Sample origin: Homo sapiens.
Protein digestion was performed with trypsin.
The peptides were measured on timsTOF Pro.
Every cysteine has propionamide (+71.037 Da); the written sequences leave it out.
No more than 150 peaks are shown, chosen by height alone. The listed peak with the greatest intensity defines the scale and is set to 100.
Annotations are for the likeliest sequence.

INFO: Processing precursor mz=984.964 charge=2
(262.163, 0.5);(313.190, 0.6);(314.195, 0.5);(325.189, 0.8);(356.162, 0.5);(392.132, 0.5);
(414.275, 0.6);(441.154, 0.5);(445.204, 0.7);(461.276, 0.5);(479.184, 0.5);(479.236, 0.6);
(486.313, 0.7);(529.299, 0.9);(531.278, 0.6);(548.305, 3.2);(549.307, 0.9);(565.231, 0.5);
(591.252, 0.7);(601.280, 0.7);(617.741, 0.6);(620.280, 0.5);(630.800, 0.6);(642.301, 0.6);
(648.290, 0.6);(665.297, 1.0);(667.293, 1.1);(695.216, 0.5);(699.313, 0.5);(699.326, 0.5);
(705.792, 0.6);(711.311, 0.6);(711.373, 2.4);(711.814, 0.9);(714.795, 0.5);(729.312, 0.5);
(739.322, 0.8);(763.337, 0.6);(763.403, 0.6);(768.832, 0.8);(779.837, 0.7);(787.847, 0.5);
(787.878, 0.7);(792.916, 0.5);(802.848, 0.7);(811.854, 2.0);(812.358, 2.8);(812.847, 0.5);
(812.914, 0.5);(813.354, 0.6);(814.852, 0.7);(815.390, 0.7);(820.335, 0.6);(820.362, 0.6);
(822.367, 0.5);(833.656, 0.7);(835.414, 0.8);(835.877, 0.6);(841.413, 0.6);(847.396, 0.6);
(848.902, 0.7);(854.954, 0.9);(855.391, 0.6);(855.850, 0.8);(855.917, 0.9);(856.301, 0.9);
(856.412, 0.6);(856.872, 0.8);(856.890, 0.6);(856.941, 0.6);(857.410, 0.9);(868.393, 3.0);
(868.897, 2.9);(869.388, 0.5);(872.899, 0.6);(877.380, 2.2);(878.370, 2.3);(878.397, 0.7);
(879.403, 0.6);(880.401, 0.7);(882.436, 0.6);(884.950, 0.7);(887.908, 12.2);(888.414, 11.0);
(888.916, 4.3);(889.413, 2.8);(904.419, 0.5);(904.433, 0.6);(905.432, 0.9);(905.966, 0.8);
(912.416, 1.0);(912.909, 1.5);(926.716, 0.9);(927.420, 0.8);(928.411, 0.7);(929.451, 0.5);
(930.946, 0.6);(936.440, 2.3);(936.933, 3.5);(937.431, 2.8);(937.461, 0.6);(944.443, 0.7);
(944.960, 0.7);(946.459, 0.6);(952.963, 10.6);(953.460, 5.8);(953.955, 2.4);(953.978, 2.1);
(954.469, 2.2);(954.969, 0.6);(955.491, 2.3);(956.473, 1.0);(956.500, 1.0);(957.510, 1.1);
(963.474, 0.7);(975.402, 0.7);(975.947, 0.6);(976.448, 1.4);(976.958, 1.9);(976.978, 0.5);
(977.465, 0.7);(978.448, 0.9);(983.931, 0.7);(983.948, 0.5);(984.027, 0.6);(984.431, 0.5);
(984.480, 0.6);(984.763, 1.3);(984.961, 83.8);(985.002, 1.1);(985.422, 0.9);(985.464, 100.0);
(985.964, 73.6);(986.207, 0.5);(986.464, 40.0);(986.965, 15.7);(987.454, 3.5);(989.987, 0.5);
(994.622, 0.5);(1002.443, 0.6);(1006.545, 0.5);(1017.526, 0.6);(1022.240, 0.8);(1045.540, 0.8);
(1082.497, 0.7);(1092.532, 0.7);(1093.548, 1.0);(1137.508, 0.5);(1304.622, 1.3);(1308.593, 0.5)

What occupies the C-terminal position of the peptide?
Lysine, K.

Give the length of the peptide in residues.
Its length is 17 residues.

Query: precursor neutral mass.
1967.913 Da [(m/z − 1.00728) × 2].

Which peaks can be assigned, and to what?
precursor^2+ 13C at 985.46; precursor^2+ at 984.96; precursor^2+ 13C2 at 985.96; precursor^2+ 13C3 at 986.46; y15^2+ at 887.91; y15^2+ 13C at 888.41; precursor-CH4SO^2+ at 952.96; precursor-CH4SO^2+ 13C at 953.46; y15^2+ 13C2 at 888.92; y16^2+ 13C at 936.93; y5 at 548.31; b15^2+ at 868.39; b15^2+ 13C at 868.90; y15^2+ 13C3 at 889.41; b14^2+ 13C at 812.36; y16^2+ 13C2 at 937.43; precursor-CH4SO^2+ 13C2 at 953.96; y6 at 711.37; y16^2+ at 936.44; y8 at 955.49; b8 at 877.38; b14^2+ at 811.85; precursor-NH3^2+ 13C at 976.96; precursor-NH3^2+ at 976.45; y11 at 1304.62; y8 13C2 at 957.51; y8 13C at 956.50; b6 at 665.30; y15-CH4SO^2+ at 855.92; b12^2+ 13C at 711.81; y5 13C at 549.31; y16-H2O^2+ at 927.42; y9 at 1092.53; b14-H2O^2+ at 802.85; precursor-NH3^2+ 13C2 at 977.47; y8-H2O at 937.46; precursor-H2O^2+ at 975.95; y16-CH4SO^2+ at 904.43; y15-CH4SO^2+ 13C at 856.41; y7-NH3 at 841.41; y5-NH3 at 531.28; b12^2+ at 711.31; y4 at 461.28

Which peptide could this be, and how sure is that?
  PPPPM(+15.99)EPDHPFYSNISK 90%

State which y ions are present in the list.
y4, y5, y6, y8, y9, y11, y15 and y16.

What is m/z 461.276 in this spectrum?
m/z 461.276, ion y4, the last 4 residues (NISK), charge 1+.